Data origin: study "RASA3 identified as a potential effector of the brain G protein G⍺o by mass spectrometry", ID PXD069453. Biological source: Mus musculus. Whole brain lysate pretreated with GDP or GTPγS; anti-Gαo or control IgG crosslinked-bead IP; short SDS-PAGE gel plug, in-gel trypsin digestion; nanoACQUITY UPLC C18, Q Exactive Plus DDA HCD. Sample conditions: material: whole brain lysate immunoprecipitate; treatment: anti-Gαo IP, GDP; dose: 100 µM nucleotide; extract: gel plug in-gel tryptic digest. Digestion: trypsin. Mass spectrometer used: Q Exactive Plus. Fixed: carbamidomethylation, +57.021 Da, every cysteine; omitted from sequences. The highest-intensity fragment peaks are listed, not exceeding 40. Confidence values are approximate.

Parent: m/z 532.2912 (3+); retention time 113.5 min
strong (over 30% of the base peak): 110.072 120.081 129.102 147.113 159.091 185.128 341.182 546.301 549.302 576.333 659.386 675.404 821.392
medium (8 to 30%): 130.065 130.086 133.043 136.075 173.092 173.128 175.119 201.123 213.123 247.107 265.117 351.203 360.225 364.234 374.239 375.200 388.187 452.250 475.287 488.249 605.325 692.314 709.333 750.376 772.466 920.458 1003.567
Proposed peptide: FRGPFTDVVTTNLK
Certainty: firm
Close rivals: n/a
Mods: none | Formula: C73H115N19O21 | Precursor mass error: +0.2 ppm | Intensity explained: 38% | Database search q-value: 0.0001 | Protein match: Vesicle-associated membrane protein-associated protein B (Vapb, Q9QY76) | Organism: Mus musculus | Measured neutral mass: 1593.852 Da | Order not fixed by the main ion series: F1-D7, N12-L13
Peak assignments: 120.081 [Imm-F] | 129.102 [y1-H2O] | 130.086 [y1-NH3] | 147.113 [y1] | 374.239 [y3] | 475.287 [y4] | 576.333 [y5] | 675.404 [y6] | 821.392 [b7] | 920.458 [b8]